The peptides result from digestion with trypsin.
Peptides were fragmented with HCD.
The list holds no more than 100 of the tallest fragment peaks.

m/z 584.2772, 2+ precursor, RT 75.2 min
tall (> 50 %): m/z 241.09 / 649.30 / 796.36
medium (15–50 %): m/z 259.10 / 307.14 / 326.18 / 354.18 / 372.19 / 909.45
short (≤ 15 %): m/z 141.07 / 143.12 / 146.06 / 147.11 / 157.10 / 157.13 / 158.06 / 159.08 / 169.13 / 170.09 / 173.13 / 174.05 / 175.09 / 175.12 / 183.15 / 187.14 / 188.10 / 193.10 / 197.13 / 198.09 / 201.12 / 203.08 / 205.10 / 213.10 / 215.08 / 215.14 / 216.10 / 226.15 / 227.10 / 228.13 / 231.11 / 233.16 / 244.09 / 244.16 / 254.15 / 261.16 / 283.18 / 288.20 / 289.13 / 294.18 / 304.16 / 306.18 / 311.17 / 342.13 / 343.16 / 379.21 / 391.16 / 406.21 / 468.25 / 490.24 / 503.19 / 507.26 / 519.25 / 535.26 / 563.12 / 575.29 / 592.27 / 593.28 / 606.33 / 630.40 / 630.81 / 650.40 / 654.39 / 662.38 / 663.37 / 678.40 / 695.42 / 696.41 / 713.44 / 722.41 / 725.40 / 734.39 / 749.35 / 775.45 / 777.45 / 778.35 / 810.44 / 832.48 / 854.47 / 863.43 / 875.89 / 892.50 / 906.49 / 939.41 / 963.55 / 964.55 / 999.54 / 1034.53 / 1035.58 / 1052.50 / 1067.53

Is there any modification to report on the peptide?
Yes, the peptide bears carbamylation on the N-terminus and carbamidomethylation on C10.

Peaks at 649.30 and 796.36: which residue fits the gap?
The gap equals 147.06 and corresponds to phenylalanine (F), which has a residue mass of 147.07.

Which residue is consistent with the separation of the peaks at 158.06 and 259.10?
The observed gap, 101.04, agrees with the residue mass of threonine (T), 101.05.

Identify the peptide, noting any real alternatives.
1. [+43.0058]-GGTLFGGEVC[+57.0215]K - 99%

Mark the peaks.
147.11: y1, 307.14: y2, 406.21: y3, 535.26: y4, 592.27: y5, 649.30: y6, 796.36: y7, 909.45: y8, 158.06: b2, 259.10: b3, 372.19: b4, 519.25: b5, 289.13: y2-H2O, 778.35: y7-H2O, 241.09: b3-H2O, 354.18: b4-H2O, 231.11: a3, 141.07: internal GT-H2O, 159.08: internal GT, 187.14: internal TL-CO, 197.13: internal TL-H2O, 205.10: internal FG, 215.14: internal TL, 233.16: internal LF-CO, 244.09: internal GGE, 261.16: internal LF, 343.16: internal GGEV, 391.16: internal FGGE

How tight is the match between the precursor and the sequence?
The computed m/z is 584.2768; the error is therefore +0.7 ppm.

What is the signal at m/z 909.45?
m/z 909.45 = y8; the last 8 residues (LFGGEVCK), charge 1+.

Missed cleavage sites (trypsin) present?
Missed cleavages: none.